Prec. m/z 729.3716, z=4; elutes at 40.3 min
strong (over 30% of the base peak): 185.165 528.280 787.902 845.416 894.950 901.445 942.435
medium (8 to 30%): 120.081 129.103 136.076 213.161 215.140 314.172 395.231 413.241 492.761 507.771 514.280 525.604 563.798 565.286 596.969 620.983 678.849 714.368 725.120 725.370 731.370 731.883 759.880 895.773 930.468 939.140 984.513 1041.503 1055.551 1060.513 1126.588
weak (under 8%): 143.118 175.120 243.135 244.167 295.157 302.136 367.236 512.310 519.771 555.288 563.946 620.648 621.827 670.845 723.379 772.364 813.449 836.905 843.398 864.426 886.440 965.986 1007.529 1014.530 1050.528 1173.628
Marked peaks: 136.076 = Imm-Y, 175.120 = y1, 215.140 = a2, 243.135 = b2, 302.136 = int EAT, 314.172 = int IEA, 413.241 = int ELGI, 528.280 = b4, 563.798 = y10^2, 670.845 = b12^2, 725.120 = precursor-NH3^4, 725.370 = precursor-NH3^4 isotope, 787.902 = y14^2, 813.449 = y7-H2O, 836.905 = b15-NH3^2, 845.416 = b15^2, 886.440 = b16-NH3^2, 894.950 = b16^2, 930.468 = b17^2, 1055.551 = y9, 1126.588 = y10
ID: ELREELGIEATVGEYVASHQREVSGR (very likely, 90%)
Modified residues: none
Molecular formula: C123H200N38O44
Error: -0.3 ppm
Share of listed intensity explained: 44%
Backbone bonds with an ion: 7 of 25
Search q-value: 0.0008
Stretches of unproven order: E1-L2, R3-E4, E5-V12, G13-Y15, S18-G25

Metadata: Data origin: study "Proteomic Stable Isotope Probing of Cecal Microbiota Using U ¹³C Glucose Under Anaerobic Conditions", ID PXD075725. The sample: organism: mouse cecal microbiota; treatment: 100% U-13C glucose labelling; medium: deoxygenated M9 medium with 0.3 g/L sodium thioglycolate; setting: anaerobic incubation. The proteins had been digested by trypsin. Fragmentation by HCD; spectra measured on Orbitrap Fusion Lumos.